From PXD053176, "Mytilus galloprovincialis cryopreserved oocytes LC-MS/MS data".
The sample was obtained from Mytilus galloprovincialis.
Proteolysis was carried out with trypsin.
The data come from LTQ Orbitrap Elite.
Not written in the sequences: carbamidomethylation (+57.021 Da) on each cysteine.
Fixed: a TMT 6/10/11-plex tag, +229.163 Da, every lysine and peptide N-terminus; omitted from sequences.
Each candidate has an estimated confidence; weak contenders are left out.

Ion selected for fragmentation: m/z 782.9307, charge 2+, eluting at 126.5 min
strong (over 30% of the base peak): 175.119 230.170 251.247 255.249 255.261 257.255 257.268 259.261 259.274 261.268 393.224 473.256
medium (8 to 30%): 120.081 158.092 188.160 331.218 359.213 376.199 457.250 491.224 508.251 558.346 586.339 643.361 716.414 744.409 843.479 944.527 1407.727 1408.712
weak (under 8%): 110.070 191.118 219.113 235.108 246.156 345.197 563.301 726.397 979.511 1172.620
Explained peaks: 393.22 is y3+, 230.17 is intact tag, 175.12 is y1+, 473.26 is b2+, 508.25 is y4+, 744.41 is b5+, 331.22 is a1+, 643.36 is b4+, 120.08 is immonium F, 359.21 is b1+, 558.35 is a3+, 944.53 is b7+, 158.09 is y1-NH3+, 586.34 is b3+, 843.48 is b6+, 376.20 is y3-NH3+, 491.22 is y4-NH3+, 716.41 is a5+, 246.16 is y2+, 191.12 is int FA-CO, 726.40 is b5-H2O+, 219.11 is int FA
Interpretation: ENIGTVTLN[+0.9840]FAR
P(correct): 0.99
Calculated monoisotopic mass: 1563.8460 Da
Precursor error: +0.6 ppm
Organism: Mytilus galloprovincialis
Observed mass: 1563.847 Da